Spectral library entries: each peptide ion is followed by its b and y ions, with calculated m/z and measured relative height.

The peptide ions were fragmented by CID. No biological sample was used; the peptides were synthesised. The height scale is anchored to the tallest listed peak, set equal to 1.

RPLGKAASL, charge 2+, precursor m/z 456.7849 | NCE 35
132.102 (0.04) y1
212.637 (0.02) b4++
219.134 (0.57) y2
245.155 (0.01) y5++
254.161 (0.21) b2
273.666 (0.02) y6++
276.684 (0.03) b5++
290.171 (0.08) y3
312.203 (0.22) b6++
330.208 (0.01) y7++
347.722 (0.74) b7++
367.245 (0.26) b3
378.734 (0.07) y8++
391.238 (1.00) b8++
424.267 (0.32) b4
489.303 (0.02) y5
546.325 (0.10) y6
552.362 (0.64) b5
623.399 (0.53) b6
659.409 (0.04) y7
694.436 (0.92) b7
756.461 (0.35) y8
781.468 (0.05) b8

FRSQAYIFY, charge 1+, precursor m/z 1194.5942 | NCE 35
391.209 (0.08) b3
442.234 (0.01) y3
519.267 (0.12) b4
590.305 (0.12) b5
605.297 (0.03) y4
676.334 (0.02) y5
753.368 (0.34) b6
804.393 (0.08) y6
866.452 (0.42) b7
891.425 (0.01) y7
1013.520 (1.00) b8
1047.526 (0.08) y8

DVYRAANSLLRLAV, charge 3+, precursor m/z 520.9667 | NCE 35
189.123 (0.01) y2
215.103 (0.05) b2
286.200 (0.01) y5++
302.207 (0.01) y3
303.156 (0.01) b5++
338.674 (0.02) b6++
342.742 (0.03) y6++
378.166 (0.01) b3
386.258 (0.02) y7++
395.696 (0.03) b7++
439.212 (0.11) b8++
443.279 (0.03) y8++
458.309 (0.19) y4
478.798 (0.01) y9++
495.754 (0.18) b9++
534.267 (0.01) b4
552.296 (0.06) b10++
571.393 (0.50) y5
592.367 (0.02) y11++
605.304 (0.01) b5
630.346 (0.09) b11++
673.899 (0.25) y12++
676.341 (0.03) b6
684.477 (0.05) y6
686.888 (0.16) b12++
722.407 (1.00) b13++
723.433 (0.14) y13++
771.509 (0.03) y7
790.384 (0.03) b7
877.416 (0.05) b8
885.552 (0.01) y8
956.589 (0.01) y9
990.500 (0.01) b9
1027.626 (0.01) y10

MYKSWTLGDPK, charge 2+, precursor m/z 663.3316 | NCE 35
244.166 (0.45) y2
295.111 (0.02) b2
359.193 (0.01) y3
416.214 (0.03) y4
423.206 (0.03) b3
510.238 (0.04) b4
516.280 (0.06) y9++
529.298 (0.02) y5
590.279 (0.01) b10++
597.811 (0.05) y10++
630.346 (0.06) y6
696.317 (0.03) b5
797.365 (0.02) b6
816.425 (0.06) y7
903.457 (0.22) y8
910.449 (0.03) b7
967.471 (0.02) b8
1031.552 (0.06) y9
1082.498 (1.00) b9
1179.550 (0.01) b10
1194.615 (0.01) y10